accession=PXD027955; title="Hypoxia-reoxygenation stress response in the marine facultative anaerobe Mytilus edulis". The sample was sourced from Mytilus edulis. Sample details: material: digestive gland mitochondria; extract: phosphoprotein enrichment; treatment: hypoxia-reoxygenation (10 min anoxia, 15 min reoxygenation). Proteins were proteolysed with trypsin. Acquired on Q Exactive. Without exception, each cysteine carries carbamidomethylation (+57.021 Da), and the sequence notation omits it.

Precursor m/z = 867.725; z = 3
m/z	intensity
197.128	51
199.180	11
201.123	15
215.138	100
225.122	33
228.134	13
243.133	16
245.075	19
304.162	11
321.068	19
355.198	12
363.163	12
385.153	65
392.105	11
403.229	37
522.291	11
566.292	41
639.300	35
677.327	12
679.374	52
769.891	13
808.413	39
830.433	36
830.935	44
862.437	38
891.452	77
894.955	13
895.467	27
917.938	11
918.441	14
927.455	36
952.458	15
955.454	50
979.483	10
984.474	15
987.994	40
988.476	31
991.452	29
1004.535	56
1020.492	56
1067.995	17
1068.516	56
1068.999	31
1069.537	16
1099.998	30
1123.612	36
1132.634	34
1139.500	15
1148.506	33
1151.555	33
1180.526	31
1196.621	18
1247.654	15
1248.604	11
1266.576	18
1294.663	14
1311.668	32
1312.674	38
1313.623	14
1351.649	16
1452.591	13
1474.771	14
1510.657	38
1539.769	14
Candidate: EICCADEGQNLDKLM[+15.9949]ELYVER
P(correct): 99%
PTMs: oxidation on M15
Elemental formula: C107H173N29O40S3
Calculated monoisotopic mass: 2600.1557 Da
Explained intensity: 51%
Backbone bonds with an ion: 13 of 20
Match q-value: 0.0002
Measured neutral mass: 2600.153 Da
Stretches of unproven order: E1-I2, C4-A5, D6-E7, G8-Q9, N10-L11, K13-L14, E20-R21
Peak annotations: 304.162 -> y2; 403.229 -> y3; 566.292 -> y4; 679.374 -> y5; 808.413 -> y6; 955.454 -> y7; 1196.621 -> y9; 1311.668 -> y10; 769.891 -> y12(2+); 862.437 -> y14(2+); 984.474 -> y16(2+); 1099.998 -> y18(2+); 243.133 -> b2; 891.452 -> y7-CH4SO; 1004.535 -> y8-CH4SO; 1132.634 -> y9-CH4SO; 1247.654 -> y10-CH4SO; 830.433 -> y14-CH4SO(2+); 917.938 -> y15-H2O(2+); 918.441 -> y15-NH3(2+); 225.122 -> b2-H2O; 385.153 -> b3-H2O; 215.138 -> a2; 392.105 -> int(CCA); 830.935 -> y14-CH4SO(2+) M+1; 1312.674 -> y10 M+1